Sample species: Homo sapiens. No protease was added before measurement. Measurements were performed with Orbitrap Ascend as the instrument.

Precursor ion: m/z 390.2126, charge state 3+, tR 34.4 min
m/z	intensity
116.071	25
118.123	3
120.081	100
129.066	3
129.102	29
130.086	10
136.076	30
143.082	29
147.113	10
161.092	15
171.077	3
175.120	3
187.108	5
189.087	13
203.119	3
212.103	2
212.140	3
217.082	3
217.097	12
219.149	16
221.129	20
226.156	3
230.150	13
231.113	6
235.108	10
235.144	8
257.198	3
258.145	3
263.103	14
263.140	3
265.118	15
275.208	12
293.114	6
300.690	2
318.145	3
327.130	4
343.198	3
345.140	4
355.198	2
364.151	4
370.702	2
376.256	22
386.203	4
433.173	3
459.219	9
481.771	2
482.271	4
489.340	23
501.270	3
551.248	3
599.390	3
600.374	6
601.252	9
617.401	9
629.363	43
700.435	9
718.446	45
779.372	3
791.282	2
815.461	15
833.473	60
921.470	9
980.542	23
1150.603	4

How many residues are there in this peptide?
10 residues.

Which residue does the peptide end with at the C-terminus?
Residue: lysine (K).

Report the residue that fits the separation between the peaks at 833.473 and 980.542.
The gap comes to 147.069. The residue that fits is phenylalanine (F), residue mass 147.068.

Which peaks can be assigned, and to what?
* 147.113 = y1
* 275.208 = y2
* 376.256 = y3
* 489.340 = y4
* 617.401 = y5
* 718.446 = y6
* 833.473 = y7
* 980.542 = y8
* 189.087 = b2
* 129.102 = y1-H2O
* 130.086 = y1-NH3
* 257.198 = y2-H2O
* 599.390 = y5-H2O
* 600.374 = y5-NH3
* 300.690 = y5-NH3++
* 700.435 = y6-H2O
* 815.461 = y7-H2O
* 481.771 = y8-H2O++
* 171.077 = b2-H2O
* 318.145 = b3-H2O
* 433.173 = b4-H2O
* 161.092 = a2
* 212.140 = int. TK-H2O
* 217.082 = int. DT
* 230.150 = int. TK
* 235.108 = int. FD-CO
* 263.103 = int. FD
* 327.130 = int. DTQ-H2O
* 343.198 = int. TQI
* 345.140 = int. DTQ
* 364.151 = int. TFD
* 120.081 = imm(F)

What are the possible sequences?
  STFDTQITKK (prob. 99%)

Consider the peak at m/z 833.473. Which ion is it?
m/z 833.473 = y7; the last 7 residues (DTQITKK), charge 1+.

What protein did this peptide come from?
DNA-dependent protein kinase catalytic subunit (PRKDC, P78527), residues 1861 to 1870.

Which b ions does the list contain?
b2.

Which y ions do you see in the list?
y1, y2, y3, y4, y5, y6, y7 and y8.